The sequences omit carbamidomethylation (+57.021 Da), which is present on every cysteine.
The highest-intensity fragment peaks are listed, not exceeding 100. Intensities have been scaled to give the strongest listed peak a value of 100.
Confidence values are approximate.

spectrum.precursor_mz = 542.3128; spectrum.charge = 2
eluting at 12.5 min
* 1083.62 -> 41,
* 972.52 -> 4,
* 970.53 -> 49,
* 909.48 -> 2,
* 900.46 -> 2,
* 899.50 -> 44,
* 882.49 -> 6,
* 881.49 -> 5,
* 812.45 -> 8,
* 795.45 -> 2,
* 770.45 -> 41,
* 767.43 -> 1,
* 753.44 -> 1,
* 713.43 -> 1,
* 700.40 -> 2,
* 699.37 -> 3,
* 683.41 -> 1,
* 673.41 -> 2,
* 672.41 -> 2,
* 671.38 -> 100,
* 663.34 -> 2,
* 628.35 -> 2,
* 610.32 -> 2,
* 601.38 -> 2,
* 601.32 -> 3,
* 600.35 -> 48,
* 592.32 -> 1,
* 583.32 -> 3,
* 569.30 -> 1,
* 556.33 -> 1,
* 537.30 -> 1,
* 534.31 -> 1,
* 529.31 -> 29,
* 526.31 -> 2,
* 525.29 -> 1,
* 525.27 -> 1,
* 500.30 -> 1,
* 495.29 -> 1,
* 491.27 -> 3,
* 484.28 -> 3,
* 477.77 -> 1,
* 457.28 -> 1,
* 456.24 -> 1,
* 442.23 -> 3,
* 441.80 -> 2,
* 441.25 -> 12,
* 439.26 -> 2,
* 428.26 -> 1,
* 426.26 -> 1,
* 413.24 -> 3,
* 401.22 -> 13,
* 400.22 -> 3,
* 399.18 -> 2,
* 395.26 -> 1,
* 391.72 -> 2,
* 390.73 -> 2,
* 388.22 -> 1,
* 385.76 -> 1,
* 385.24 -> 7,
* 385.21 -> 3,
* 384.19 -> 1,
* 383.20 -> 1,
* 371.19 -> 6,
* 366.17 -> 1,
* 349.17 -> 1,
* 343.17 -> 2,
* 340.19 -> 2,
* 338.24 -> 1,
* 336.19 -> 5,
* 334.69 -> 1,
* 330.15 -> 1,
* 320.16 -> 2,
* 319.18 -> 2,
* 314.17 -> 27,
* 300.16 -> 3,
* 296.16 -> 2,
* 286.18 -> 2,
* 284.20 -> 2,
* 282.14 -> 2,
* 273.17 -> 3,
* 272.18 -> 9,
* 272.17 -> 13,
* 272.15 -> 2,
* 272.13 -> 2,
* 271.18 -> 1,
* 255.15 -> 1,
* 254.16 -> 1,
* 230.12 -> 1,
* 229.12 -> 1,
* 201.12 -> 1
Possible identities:
- LAEVAAKEPR: very strong
Modifications: none | Elemental formula: C47H82N14O15 | Calculated mass: 1082.6084 Da | Intensity explained: 81% | Bond coverage: 8 of 9 | Stretches of unproven order: P9-R10
Fragment ions: y2 (272.17) | y3 (401.22) | y4 (529.31) | y5 (600.35) | y6 (671.38) | y6++ (336.19) | y7 (770.45) | y8 (899.50) | y9 (970.53) | b3 (314.17) | b4 (413.24) | b5 (484.28) | b7 (683.41) | b8 (812.45) | y2-NH3 (255.15) | y3-H2O (383.20) | y3-NH3 (384.19) | y5-NH3 (583.32) | y7-NH3 (753.44) | y8-H2O (881.49) | y8-H2O++ (441.25) | b3-H2O (296.16) | b6-H2O (537.30) | a3 (286.18) | a4 (385.24) | precursor (1083.62) | int EV-CO (201.12) | int EV (229.12) | int AAK (271.18) | int AEV (300.16) | int AEVA (371.19)

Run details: The specimen is from Brucella abortus. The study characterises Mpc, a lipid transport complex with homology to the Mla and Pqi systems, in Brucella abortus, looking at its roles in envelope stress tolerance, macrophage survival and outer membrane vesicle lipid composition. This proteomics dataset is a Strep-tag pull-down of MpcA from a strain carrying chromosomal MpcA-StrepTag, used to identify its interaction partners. Experimental condition: material: cell lysate; extract: Strep-tag affinity pull-down of MpcA (MagStrep XT beads). The proteins were cleaved with trypsin. The instrument used was timsTOF Pro.